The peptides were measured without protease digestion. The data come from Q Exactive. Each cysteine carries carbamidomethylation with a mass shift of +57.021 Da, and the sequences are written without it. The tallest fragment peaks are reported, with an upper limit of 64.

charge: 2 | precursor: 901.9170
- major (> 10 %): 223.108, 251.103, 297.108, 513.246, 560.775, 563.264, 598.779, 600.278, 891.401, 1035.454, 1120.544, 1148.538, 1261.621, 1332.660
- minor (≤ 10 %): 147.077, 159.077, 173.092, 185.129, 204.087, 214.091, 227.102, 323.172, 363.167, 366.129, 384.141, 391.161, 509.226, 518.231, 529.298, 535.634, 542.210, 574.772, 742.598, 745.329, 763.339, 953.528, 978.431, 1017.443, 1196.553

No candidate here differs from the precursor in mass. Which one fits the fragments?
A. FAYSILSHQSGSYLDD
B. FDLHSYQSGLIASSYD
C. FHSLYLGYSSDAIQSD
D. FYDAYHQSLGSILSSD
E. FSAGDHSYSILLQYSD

FDLHSYQSGLIASSYD, choice B.

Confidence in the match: near certain, 99%
Explained peaks: y2 297.108 | y3 384.141 | y5 542.210 | b4 513.246 | b5 600.278 | b6 763.339 | b7 891.401 | b8 978.431 | b9 1035.454 | b9^2+ 518.231 | b10 1148.538 | b10^2+ 574.772 | b11 1261.621 | b12 1332.660 | y3-18 366.129 | b6-18 745.329 | b9-18 1017.443 | b9-18^2+ 509.226 | a10 1120.544 | AS internal 159.077 | IA internal 185.129 | SY-28 internal 223.108 | SY internal 251.103